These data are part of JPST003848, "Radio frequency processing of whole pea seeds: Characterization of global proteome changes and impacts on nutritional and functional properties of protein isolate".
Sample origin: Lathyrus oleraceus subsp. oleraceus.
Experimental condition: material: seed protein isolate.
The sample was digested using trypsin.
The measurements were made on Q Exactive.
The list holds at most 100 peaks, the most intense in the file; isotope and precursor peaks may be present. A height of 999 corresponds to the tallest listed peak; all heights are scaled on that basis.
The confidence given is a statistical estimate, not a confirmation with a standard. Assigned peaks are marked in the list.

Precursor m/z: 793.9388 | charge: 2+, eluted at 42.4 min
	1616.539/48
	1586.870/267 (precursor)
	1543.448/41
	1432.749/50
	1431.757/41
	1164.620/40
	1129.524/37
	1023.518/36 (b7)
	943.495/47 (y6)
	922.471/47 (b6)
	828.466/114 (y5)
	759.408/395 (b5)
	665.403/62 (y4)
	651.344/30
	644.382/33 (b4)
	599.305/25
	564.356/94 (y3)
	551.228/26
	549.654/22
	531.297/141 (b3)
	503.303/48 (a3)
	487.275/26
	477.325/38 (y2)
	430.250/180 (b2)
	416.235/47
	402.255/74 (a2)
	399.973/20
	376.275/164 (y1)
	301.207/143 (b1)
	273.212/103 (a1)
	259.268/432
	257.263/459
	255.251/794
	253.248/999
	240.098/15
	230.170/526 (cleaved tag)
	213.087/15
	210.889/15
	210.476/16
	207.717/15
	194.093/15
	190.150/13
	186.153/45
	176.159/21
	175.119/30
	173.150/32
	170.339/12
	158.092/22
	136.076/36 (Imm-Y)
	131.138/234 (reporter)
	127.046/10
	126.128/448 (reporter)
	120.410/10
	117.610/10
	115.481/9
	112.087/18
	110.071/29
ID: (+229.16)-AETLDYTSTK(+229.16) [very high]
Modified residues: a TMT 6/10/11-plex tag on the N-terminus and a TMT 6/10/11-plex tag on K10 | Elemental formula: C64[13C]8H117N13[15N]2O24 | Error: +1.6 ppm | Matched intensity: 48% | From protein: NADPH-dependent aldehyde reductase 1 (KIW84_040221, A0A9D4X4R2) | Location: 192-201 | Observed mass: 1585.863 Da